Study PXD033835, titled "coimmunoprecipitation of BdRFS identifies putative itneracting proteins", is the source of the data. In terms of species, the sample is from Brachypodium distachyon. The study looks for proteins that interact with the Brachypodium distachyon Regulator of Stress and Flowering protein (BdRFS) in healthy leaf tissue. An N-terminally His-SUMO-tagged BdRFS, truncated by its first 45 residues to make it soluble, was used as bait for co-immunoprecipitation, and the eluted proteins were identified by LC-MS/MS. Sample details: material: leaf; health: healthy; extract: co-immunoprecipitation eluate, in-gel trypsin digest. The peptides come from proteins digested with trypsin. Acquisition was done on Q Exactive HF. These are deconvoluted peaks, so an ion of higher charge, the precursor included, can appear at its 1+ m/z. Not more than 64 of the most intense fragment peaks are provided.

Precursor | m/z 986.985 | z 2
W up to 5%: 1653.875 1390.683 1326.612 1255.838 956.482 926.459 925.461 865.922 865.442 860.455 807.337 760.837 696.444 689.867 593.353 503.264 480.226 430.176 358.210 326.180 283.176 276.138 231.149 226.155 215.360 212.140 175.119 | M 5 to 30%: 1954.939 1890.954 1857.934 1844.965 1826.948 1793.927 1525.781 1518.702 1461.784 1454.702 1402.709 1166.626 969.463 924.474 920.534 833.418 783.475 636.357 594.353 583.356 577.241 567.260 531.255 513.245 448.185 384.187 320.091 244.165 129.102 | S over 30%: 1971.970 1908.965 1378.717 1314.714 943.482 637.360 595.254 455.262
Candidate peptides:
#1 DGM(+15.99)KFPDM(+15.99)VHSLKPNPK (0.99)
PTMs: oxidation on M3 and oxidation on M8 | Calculated mass: 1971.9547 Da | Protein: Catalase (LOC100826491, I1HA44) | Measured neutral mass: 1971.955 Da | Order not shown by the fragments: G2-M3, P6-D7, M8-V9, P16-K17
Peak identities:
129.102,y1-H2O
226.155,y2-H2O
244.165,y2
320.091,b3
358.210,y3
384.187,b4-CH4SO
430.176,b4-H2O
448.185,b4
455.262,y4
480.226,internal GM(+15.99)KF
531.255,b5-CH4SO
567.260,a5
577.241,b5-H2O
583.356,y5
595.254,b5
689.867,y12^2
696.444,y6
783.475,y7
807.337,b7
920.534,y8
1166.626,y10
1314.714,y12-CH4SO
1326.612,b12-CH4SO
1378.717,y12
1454.702,b13-CH4SO
1461.784,y13-CH4SO
1518.702,b13
1525.781,y13
1653.875,y14
1793.927,y16-CH4SO
1857.934,y16